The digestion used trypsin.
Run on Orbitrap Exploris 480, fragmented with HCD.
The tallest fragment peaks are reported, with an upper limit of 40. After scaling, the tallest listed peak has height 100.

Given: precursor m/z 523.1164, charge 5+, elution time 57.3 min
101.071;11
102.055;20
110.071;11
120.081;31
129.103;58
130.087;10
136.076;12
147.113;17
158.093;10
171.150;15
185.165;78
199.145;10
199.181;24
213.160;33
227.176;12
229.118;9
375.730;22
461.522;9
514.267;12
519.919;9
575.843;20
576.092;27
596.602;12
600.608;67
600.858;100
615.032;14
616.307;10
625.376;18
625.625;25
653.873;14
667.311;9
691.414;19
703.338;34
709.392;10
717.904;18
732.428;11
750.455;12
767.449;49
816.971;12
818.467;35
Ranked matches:
1. LVVSKNKPLVVQFQKLDKESLAK	90%
Mods: none
Formula: C120H207N31O33
Matched intensity: 35%
Bond coverage: 6 of 22
Precursor neutral mass: 2610.546 Da
Identified fragments: 101.071 [imm(Q)], 102.055 [imm(E)], 120.081 [imm(F)], 129.103 [y1-H2O], 130.087 [y1-NH3], 147.113 [y1], 185.165 [a2], 213.160 [b2], 615.032 [y16³⁺], 653.873 [y11²⁺], 709.392 [y12-NH3²⁺], 717.904 [y12²⁺], 816.971 [y14²⁺]